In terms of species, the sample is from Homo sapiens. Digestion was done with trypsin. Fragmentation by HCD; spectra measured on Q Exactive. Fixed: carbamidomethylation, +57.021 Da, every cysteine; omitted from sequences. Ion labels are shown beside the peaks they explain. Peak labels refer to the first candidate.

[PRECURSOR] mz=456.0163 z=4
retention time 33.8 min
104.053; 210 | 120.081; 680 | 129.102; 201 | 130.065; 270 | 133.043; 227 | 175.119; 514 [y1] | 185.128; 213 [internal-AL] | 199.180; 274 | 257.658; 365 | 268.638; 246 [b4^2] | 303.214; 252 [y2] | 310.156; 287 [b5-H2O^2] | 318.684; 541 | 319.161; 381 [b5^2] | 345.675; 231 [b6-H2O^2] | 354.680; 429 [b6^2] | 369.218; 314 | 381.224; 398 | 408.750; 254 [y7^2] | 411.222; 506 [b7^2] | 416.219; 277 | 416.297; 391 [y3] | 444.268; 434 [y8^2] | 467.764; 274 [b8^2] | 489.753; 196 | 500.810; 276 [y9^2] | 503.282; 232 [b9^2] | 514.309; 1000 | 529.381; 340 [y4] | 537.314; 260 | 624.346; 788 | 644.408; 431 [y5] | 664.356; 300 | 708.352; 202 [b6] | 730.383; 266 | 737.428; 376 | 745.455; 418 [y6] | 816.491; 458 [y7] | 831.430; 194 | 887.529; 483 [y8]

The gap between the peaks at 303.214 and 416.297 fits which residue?
The interval measures 113.083 and matches leucine or isoleucine (L/I), residue mass 113.084.

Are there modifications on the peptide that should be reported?
Negative.

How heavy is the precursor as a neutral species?
Applying (m/z − 1.00728) × 4 yields 1820.036 Da.

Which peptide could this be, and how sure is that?
QRHNTALLAATDLLKR
How sure: 99%

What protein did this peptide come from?
Ubiquinone biosynthesis monooxygenase COQ6, mitochondrial (COQ6, Q9Y2Z9), residues 417 to 432.